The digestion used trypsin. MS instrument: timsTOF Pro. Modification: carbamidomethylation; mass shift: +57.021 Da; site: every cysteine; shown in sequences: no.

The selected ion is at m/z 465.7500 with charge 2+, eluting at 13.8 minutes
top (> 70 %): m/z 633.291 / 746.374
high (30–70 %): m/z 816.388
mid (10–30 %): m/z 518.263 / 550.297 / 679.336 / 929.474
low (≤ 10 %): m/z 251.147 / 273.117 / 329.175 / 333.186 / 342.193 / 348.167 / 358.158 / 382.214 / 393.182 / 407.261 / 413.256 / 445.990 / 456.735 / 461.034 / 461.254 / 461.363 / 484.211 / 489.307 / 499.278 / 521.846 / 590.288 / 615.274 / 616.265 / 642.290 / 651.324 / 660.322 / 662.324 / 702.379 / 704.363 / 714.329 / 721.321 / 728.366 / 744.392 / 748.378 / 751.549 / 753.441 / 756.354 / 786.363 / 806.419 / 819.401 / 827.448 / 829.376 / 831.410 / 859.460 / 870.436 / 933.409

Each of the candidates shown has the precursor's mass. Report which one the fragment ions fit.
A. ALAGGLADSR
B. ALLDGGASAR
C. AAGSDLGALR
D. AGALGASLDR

The answer is ALLDGGASAR, option B.

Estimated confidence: confident
Peak annotations: y3 333.186, y6 518.263, y7 633.291, y8 746.374, y9 859.460, y7-H2O 615.274, y7-NH3 616.265, y8-H2O 728.366, int. GGAS 273.117